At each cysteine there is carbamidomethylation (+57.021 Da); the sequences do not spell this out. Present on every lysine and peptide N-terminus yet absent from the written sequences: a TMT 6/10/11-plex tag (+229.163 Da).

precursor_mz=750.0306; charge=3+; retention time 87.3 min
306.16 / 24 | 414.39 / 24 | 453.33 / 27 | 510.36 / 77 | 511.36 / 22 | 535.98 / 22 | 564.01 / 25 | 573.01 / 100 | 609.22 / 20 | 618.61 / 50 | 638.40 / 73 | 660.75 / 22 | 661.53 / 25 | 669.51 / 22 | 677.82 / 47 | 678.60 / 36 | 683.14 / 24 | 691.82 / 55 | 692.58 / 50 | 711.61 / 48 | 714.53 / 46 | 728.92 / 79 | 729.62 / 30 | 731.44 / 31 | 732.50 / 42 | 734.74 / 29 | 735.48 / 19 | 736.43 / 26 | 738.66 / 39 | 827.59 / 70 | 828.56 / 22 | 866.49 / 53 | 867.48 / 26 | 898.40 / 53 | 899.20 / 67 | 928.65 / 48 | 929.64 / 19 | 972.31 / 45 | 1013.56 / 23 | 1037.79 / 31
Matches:
- AIGDQLTCM(ox)FIDQGFMR | very high
Mass error: +0.5 ppm
Bond coverage: 11 of 16
Measured neutral mass: 2247.070 Da
Order not shown by the fragments: A1-I2, G3-Q5, C8-M9, I11-D12
Assigned peaks:
mz,ion
306.16,y2
414.39,b2
453.33,y3
510.36,y4
511.36,y4 iso1
535.98,b8-H2O++
618.61,b9++
638.40,y5
660.75,y10++
683.14,b10-H2O++
691.82,b10++
711.61,y11++
714.53,b5
735.48,y6-H2O
736.43,y6-NH3
827.59,b6
828.56,b6 iso1
866.49,y7
867.48,y7 iso1
898.40,b14++
928.65,b7
929.64,b7 iso1
972.31,b15++
1013.56,y8
1037.79,b16++

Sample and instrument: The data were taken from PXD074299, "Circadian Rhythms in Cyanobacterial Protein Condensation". Source species: Synechococcus elongatus PCC 7942 = FACHB-805. Recorded for this sample: strain: PCC 7942; time: dawn; extract: insoluble pellet fraction. The proteins had been digested by trypsin. Fragmentation: CID; instrument: Orbitrap Fusion Lumos. Fragment tolerance: 0.5 m/z.